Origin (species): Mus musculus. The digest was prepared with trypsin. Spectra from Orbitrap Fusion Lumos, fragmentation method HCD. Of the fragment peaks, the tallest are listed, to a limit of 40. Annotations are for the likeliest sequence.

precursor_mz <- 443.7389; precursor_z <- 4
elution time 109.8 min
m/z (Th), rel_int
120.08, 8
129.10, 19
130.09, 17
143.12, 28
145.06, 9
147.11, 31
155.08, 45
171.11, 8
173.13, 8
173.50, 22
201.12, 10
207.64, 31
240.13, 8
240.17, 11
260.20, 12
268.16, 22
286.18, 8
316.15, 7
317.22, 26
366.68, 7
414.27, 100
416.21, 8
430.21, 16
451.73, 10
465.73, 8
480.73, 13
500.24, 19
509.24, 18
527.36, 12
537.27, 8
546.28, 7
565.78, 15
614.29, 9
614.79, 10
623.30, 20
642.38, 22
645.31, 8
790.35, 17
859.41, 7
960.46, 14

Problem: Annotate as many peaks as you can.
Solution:
- y1-H2O+, 129.10
- y1-NH3+, 130.09
- int. GI-CO, 143.12
- a2+, 145.06
- y1+, 147.11
- int. PG, 155.08
- int. GI, 171.11
- int. SI-CO, 173.13
- int. SI, 201.12
- y4++, 207.64
- y2+, 260.20
- int. LPG, 268.16
- int. SID, 316.15
- y3+, 317.22
- y4+, 414.27
- b8++, 430.21
- b9++, 465.73
- b10-H2O++, 500.24
- b10++, 509.24
- y5+, 527.36
- b11++, 565.78
- b12-H2O++, 614.29
- b12-H2O++ 13C, 614.79
- b12++, 623.30
- y6+, 642.38
- b8+, 859.41

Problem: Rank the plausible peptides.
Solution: N(deam)GIGIHEHASIDLPGIK
Confidence: very likely, 90%

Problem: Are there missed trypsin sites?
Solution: Count: 0.

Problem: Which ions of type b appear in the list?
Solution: b8, b9, b10, b11 and b12.